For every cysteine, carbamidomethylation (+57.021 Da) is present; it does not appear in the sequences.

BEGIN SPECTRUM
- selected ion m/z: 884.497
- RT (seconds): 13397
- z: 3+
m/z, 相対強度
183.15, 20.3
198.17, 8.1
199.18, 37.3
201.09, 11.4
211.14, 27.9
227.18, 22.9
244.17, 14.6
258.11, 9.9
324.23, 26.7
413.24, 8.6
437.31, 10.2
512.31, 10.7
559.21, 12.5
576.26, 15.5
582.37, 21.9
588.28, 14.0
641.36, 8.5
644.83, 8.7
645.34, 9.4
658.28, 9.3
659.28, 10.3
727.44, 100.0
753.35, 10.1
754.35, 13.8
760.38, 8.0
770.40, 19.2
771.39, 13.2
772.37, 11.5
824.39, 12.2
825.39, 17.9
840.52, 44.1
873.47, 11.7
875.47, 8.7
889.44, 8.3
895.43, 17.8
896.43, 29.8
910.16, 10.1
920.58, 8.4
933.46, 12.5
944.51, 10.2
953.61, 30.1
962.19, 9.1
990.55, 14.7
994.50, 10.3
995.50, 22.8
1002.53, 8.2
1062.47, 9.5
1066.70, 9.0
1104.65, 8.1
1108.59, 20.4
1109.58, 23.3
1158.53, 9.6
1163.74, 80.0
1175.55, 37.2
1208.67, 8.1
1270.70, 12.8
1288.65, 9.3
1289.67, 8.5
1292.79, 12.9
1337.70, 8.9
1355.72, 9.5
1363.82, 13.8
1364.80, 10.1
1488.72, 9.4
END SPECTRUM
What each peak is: 244.17 is y2, 727.44 is y7, 840.52 is y8, 953.61 is y9, 1066.70 is y10, 1163.74 is y11, 582.37 is y11²⁺, 1292.79 is y12, 1363.82 is y13, 227.18 is b2, 413.24 is b4, 512.31 is b5, 641.36 is b6, 770.40 is b7, 933.46 is b8, 1175.55 is b10, 1288.65 is b11, 1488.72 is b13, 1158.53 is b10-NH3, 199.18 is a2, 183.15 is int. PL-CO, 201.09 is int. AE, 211.14 is int. PL, 324.23 is int. PLI, 437.31 is int. PLII
Shortlist:
* LIADVEEYNQLAEPLIIPVSSLPK - 0.90
PTMs: none | Elemental formula: C122H199N27O38 | Share of listed intensity explained: 56% | Backbone bonds with an ion: 15 of 23 | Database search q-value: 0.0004
Probable second peptide in the scan: DWQEVLVAASDGTFAR (2+), giving 559.21 is b4, 753.35 is y7, 824.39 is y8, 895.43 is y9, 994.50 is y10

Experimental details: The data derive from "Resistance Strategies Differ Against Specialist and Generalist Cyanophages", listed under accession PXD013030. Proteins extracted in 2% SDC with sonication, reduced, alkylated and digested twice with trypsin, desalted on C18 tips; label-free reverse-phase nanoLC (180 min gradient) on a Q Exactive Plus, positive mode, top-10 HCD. Conditions of this sample: organism: Synechococcus; treatment: cyanophage infection. Proteolytic enzyme: trypsin. Ion dissociation was performed by HCD.